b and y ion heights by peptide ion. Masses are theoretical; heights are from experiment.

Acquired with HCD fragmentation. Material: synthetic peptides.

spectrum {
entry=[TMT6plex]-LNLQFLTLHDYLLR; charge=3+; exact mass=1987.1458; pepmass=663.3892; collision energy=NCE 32
#m/e;abundance;ion
175.119;22;y1+
288.203;4;y2+
343.254;17;b1+
401.287;4;y3+
408.722;59;y6++
457.297;34;b2+
465.264;16;y7++
515.788;17;y8++
564.350;40;y4+
570.381;32;b3+
572.330;11;y9++
645.864;9;y10++
655.395;7;b9++
679.377;55;y5+
698.440;100;b4+
712.909;22;b10++
794.440;10;b11++
816.436;99;y6+
823.457;2;y13++
845.508;77;b5+
850.982;9;b12++
907.524;4;b13++
929.520;43;y7+
958.592;23;b6+
1030.568;70;y8+
1059.640;25;b7+
1143.652;20;y9+
1172.724;12;b8+
1290.720;14;y10+
}

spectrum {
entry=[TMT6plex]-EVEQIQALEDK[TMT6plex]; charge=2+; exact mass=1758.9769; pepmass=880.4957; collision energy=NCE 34
#m/e;abundance;ion
359.213;56;b1+
376.276;100;y1+
458.281;22;b2+
491.303;41;y2+
587.324;35;b3+
620.345;20;y3+
715.382;54;b4+
733.429;17;y4+
804.466;26;y5+
828.466;39;b5+
932.525;33;y6+
956.525;28;b6+
1027.562;22;b7+
1045.609;18;y7+
1140.646;14;b8+
1173.668;13;y8+
1302.710;16;y9+
1384.716;30;b10+
1401.779;20;y10+
}

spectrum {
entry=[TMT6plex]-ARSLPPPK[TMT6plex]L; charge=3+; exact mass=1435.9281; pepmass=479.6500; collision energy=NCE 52
#m/e;abundance;ion
132.102;1;y1+
229.158;100;b2++
272.674;37;b3++
293.710;3;y3++
301.207;28;b1+
329.216;14;b4++
342.236;5;y4++
377.742;44;b5++
426.269;15;b6++
457.308;18;b2+
474.795;2;b7++
489.360;27;y2+
544.340;12;b3+
586.413;54;y3+
657.424;9;b4+
683.465;18;y4+
780.518;2;y5+
}

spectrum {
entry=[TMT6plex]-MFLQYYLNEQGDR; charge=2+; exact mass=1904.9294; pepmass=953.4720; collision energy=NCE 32
#m/e;abundance;ion
175.119;83;y1+
290.146;4;y2+
347.167;10;y3+
361.211;100;b1+
475.226;50;y4+
508.279;85;b2+
604.269;10;y5+
621.363;67;b3+
718.311;19;y6+
749.422;83;b4+
831.396;28;y7+
912.485;66;b5+
994.459;40;y8+
1075.548;47;b6+
1157.522;59;y9+
1188.632;35;b7+
1285.581;57;y10+
1302.675;17;b8+
1398.665;51;y11+
1431.718;22;b9+
1545.733;64;y12+
1559.777;6;b10+
1731.825;20;b12+
}

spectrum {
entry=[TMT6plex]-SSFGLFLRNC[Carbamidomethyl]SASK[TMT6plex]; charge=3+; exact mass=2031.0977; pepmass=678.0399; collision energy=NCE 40
#m/e;abundance;ion
317.202;38;b1+
376.276;100;y1+
404.234;24;b2+
463.308;41;y2+
526.279;5;y7++
534.345;31;y3+
551.303;17;b3+
569.335;11;b8++
582.821;2;y8++
608.324;76;b4+
621.377;38;y4+
626.356;6;b9++
706.371;3;b10++
712.898;3;y10++
721.408;94;b5+
741.408;12;y11++
749.887;3;b11++
781.408;28;y5+
785.406;8;b12++
814.943;10;y12++
828.922;6;b13++
858.459;18;y13++
868.477;66;b6+
895.451;34;y6+
981.561;17;b7+
}

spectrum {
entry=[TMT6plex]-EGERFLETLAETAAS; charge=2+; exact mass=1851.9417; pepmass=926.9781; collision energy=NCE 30
#m/e;abundance;ion
177.087;5;y2+
349.172;3;y4+
359.213;5;b1+
545.277;5;b3+
545.790;8;b7++
596.314;5;b8++
652.856;16;b9++
688.375;24;b10++
752.896;73;b11++
803.420;95;b12++
838.938;100;b13++
874.457;92;b14++
1090.573;3;b7+
1304.705;3;b9+
1375.742;3;b10+
1504.785;3;b11+
}

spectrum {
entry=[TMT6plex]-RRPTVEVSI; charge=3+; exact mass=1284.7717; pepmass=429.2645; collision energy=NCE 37
#m/e;abundance;ion
132.102;19;y1+
219.134;11;y2+
271.690;1;b2++
370.740;2;b4++
420.274;6;b5++
484.796;100;b6++
534.330;9;b7++
542.372;1;b2+
577.846;5;b8++
968.584;1;b6+
}